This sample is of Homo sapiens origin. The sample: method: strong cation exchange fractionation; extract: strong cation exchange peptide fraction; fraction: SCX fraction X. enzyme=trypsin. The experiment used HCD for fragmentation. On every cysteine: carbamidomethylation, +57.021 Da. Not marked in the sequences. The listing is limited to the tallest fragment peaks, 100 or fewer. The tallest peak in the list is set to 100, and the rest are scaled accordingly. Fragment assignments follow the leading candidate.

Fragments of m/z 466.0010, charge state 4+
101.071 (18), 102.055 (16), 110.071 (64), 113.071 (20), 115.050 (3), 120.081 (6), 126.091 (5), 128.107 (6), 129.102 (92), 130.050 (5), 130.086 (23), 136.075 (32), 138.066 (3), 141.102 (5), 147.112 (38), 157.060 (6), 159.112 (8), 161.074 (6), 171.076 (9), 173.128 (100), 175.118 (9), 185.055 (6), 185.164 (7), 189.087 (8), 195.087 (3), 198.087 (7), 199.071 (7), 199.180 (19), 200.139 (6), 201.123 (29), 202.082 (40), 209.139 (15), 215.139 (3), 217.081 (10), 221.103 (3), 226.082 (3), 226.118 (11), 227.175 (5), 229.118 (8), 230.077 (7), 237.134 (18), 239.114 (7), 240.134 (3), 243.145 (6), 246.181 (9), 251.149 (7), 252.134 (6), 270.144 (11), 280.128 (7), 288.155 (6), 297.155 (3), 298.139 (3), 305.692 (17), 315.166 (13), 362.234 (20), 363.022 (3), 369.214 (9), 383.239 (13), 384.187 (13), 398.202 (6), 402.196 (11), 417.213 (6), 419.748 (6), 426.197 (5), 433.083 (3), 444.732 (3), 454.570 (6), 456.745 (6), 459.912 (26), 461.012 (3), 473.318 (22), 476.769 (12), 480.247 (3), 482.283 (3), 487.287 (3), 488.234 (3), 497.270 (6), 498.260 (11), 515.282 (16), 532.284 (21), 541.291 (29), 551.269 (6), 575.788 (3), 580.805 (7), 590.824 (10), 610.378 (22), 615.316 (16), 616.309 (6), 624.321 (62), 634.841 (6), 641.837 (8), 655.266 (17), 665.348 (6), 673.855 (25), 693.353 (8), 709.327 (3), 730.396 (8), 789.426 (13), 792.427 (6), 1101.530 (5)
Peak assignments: 147.112 = y1, 246.181 = y2, 383.239 = y3, 789.426 = y6, 580.805 = y9++, 624.321 = y10++, 673.855 = y11++, 730.396 = y12++, 201.123 = b2, 288.155 = b3, 402.196 = b4, 515.282 = b5, 129.102 = y1-H2O, 130.086 = y1-NH3, 615.316 = y10-H2O++, 665.348 = y11-NH3++, 270.144 = b3-H2O, 384.187 = b4-H2O, 497.270 = b5-H2O, 173.128 = a2, 487.287 = a5, 189.087 = int SE-CO, 199.071 = int SE-H2O, 202.082 = int SN, 209.139 = int HV-CO, 217.081 = int SE, 237.134 = int HV, 243.145 = int NK, 297.155 = int SNL-H2O, 315.166 = int SNL, 102.055 = immonium E, 110.071 = immonium H, 136.075 = immonium Y
Sequence: TVSNLVSENKYKDHVK
P(correct): 99%
PTMs: none | Monoisotopic mass: 1859.9741 Da | Error: +0.4 ppm | Intensity explained: 57% | Bond coverage: 10 of 15 | From protein: Nebulin (NEB, P20929) | Species: Homo sapiens | Observed mass: 1859.975 Da | Order taken from the database: T1-V2, E8-K10, Y11-D13